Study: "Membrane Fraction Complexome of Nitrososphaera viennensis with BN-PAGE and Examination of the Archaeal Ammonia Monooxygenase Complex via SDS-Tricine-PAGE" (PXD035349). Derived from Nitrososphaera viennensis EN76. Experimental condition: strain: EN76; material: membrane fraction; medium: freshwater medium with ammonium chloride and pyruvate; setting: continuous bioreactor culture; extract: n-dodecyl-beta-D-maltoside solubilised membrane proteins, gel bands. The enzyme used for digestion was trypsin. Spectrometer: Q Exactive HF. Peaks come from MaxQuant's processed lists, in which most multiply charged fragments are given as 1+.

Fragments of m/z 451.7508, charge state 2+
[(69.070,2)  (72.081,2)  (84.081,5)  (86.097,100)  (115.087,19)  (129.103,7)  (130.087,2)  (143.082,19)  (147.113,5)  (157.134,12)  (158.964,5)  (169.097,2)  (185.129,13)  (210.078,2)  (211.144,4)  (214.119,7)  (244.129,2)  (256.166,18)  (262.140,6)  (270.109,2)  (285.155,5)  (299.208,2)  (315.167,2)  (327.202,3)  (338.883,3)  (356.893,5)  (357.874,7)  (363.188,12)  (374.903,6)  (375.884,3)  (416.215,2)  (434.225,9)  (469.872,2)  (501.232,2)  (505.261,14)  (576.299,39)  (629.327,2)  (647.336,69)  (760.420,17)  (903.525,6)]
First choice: AAIAAAATDK (0.99)
Mods: none
Monoisotopic mass: 901.4869 Da
Cleavages seen: 8 of 9
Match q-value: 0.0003
Protein: succinate dehydrogenase (sdhA, A0A060HMQ1)
Position in protein: 21-30
Measured neutral mass: 901.487 Da
Labelled peaks:
- imm(L/I), 86.10
- y7, 647.34
- y6, 576.30
- b2, 143.08
- a2, 115.09
- b3, 256.17
- y8, 760.42
- y5, 505.26
- AI internal, 185.13
- AI-CO internal, 157.13
- y3, 363.19
- y4, 434.23
- AAA internal, 214.12
- y1-H2O, 129.10
- y2, 262.14
- AAAA internal, 285.16
- y1, 147.11
- imm(K-NH3), 84.08
- b4, 327.20
- y7-H2O, 629.33
- y1-NH3, 130.09
- y4-H2O, 416.22
- a4, 299.21
- y7-H2O(2+), 315.17
- y2-H2O, 244.13